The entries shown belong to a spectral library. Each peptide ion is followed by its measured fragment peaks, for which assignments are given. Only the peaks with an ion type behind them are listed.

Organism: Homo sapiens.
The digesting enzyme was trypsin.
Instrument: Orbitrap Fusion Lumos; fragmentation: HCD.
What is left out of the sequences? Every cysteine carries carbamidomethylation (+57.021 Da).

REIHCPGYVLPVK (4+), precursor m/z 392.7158
> 129.103[201] y(1)-H2O
> 130.087[169] y(1)-NH3
> 133.043[125] immonium C(cam)
> 136.076[446] immonium Y
> 147.113[377] y(1)
> 155.082[134] int PG
> 169.134[500] int PV-CO
> 172.121[78] y(3)²⁺
> 183.150[47] int LP-CO
> 197.129[200] int PV
> 211.145[73] int LP
> 246.182[214] y(2)
> 268.651[77] b(4)²⁺
> 286.152[40] b(2)
> 315.113[164] int CPG
> 318.146[81] int PGY
> 343.235[680] y(3)
> 348.667[650] b(5)²⁺
> 371.241[41] a(3)
> 397.193[92] b(6)²⁺
> 399.236[75] b(3)
> 425.704[999] b(7)²⁺
> 456.319[160] y(4)
> 507.237[115] b(8)²⁺
> 508.301[87] a(4)
> 536.296[524] b(4)
> 668.332[137] a(5)
> 696.327[421] b(5)
> 850.402[135] b(7)
> 985.470[76] a(8)
> 1013.464[60] b(8)
Posterior probability: 99%